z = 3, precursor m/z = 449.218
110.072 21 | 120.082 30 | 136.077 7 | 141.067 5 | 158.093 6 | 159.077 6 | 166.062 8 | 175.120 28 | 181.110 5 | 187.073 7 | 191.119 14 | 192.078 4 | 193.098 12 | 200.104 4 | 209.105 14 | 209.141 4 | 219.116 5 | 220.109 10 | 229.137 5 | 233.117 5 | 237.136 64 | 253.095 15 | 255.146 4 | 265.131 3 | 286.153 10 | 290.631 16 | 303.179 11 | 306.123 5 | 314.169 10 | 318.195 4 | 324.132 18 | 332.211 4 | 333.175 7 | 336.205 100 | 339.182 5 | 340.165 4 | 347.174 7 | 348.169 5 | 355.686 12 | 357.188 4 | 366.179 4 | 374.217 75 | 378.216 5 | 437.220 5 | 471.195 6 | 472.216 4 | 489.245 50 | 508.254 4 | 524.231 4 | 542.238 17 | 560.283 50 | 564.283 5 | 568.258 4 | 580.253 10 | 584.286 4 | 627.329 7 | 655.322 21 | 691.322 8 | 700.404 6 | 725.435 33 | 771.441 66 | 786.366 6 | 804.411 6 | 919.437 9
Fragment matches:
- y3, 374.217
- y5, 560.283
- y4, 489.245
- immonium F, 120.082
- y1, 175.120
- b6, 655.322
- immonium H, 110.072
- internal-AHD, 324.132
- b5, 542.238
- internal-HD, 253.095
- a2, 191.119
- internal-AH, 209.105
- y2, 303.179
- y2-NH3, 286.153
- y8, 919.437
- y6, 691.322
- a6, 627.329
- internal-AD, 187.073
- b7, 786.366
- y1-NH3, 158.093
- internal-AD-CO, 159.077
- y7, 804.411
- internal-AH-CO, 181.110
- b2, 219.116
- internal-AHDL, 437.220
- y4-NH3, 472.216
- internal-AQ, 200.104
- y3-NH3, 357.188
- internal-HDL, 366.179
- b5-H2O, 524.231
Top candidate: AFAHDLMADAQR
Conf.: 99%
Runners-up: -
Chemical formula: C57H88N18O18S | Calculated mass: 1344.6245 Da | Backbone bonds with an ion: 9 of 11 | From protein: Arylsulfatase A (ARSA, P15289) | Position in protein: 203-214 | Protein's organism: Homo sapiens | Observed mass: 1344.632 Da

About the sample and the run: The sample was prepared from Homo sapiens. Fragmentation type: HCD.